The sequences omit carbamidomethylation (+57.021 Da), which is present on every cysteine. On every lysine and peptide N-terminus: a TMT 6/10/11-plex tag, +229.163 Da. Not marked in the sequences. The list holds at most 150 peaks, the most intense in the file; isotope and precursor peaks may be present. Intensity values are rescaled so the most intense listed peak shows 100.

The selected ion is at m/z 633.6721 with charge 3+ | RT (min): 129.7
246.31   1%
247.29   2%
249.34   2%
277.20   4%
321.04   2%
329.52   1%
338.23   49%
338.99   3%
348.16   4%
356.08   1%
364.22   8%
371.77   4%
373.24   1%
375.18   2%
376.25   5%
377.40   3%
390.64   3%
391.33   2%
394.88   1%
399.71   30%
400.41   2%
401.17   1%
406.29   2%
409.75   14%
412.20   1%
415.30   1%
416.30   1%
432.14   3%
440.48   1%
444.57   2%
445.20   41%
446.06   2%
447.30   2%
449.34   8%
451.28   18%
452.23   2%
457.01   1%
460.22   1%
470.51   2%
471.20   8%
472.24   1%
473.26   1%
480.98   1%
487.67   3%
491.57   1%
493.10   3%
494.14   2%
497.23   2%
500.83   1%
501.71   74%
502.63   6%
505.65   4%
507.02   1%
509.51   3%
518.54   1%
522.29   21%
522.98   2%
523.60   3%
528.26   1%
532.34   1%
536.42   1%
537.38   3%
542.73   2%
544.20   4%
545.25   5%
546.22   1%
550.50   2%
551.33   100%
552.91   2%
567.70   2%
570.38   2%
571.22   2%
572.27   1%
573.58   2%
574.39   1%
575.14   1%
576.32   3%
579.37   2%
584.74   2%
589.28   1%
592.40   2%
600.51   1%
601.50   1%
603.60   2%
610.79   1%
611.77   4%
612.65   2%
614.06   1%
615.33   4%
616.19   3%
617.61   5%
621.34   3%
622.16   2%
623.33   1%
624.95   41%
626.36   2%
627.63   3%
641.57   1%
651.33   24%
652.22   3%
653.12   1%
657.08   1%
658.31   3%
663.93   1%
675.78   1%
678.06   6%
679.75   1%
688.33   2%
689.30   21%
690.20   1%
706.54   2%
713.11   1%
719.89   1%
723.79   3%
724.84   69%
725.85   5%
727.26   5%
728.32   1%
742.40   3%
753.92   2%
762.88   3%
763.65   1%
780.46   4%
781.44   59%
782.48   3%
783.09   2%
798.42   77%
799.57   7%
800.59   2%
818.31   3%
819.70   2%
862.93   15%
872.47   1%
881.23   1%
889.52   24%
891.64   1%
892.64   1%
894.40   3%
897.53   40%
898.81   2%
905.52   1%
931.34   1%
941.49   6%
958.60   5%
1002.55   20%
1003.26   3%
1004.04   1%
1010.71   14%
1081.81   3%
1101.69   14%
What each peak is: 338.23 = y2 +YR, 451.28 = y3 +L, 522.29 = y4 +A, 651.33 = y5 +E, 798.42 = y6 +F, 399.71 = y6^2+, 897.53 = y7 +V, 449.34 = y7^2+, 1010.71 = y8 +L, 621.34 = y10^2+ +CA, 445.20 = b2 +TN, 658.31 = b4 +VN, 409.75 = b5^2+ +C, 889.52 = b6 +A, 1002.55 = b7 +L, 501.71 = b7^2+, 1101.69 = b8 +V, 551.33 = b8^2+, 624.95 = b9^2+ +F, 689.30 = b10^2+ +E, 724.84 = b11^2+ +A, 781.44 = b12^2+ +L, 862.93 = b13^2+ +Y, 780.46 = y6-H2O, 446.06 = b2 isotope, 452.23 = y3 isotope, 652.22 = y5 isotope, 799.57 = y6 isotope
Assignment: TNVNCALVFEALYR
Confidence: confident
Other contenders: nothing close
PTMs: only the fixed ones
Theoretical neutral mass: 1897.9923 Da
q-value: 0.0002
From protein: AP-2 complex subunit mu (PAPYR_3855, A0ABQ8ULR8)
Location: 70-83
Taxon: Paratrimastix pyriformis
Residues whose order the peaks leave open: T1-N2, V3-N4

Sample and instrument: Source species: Paratrimastix pyriformis. Recorded for this sample: material: cells; tmt channels: differential centrifugation subcellular fractions (LOPIT). Protease for the digest: trypsin. The mass spectrometer used was Orbitrap Fusion, with CID as the fragmentation method. Fragments were measured at unit resolution, so match them within 0.5 m/z.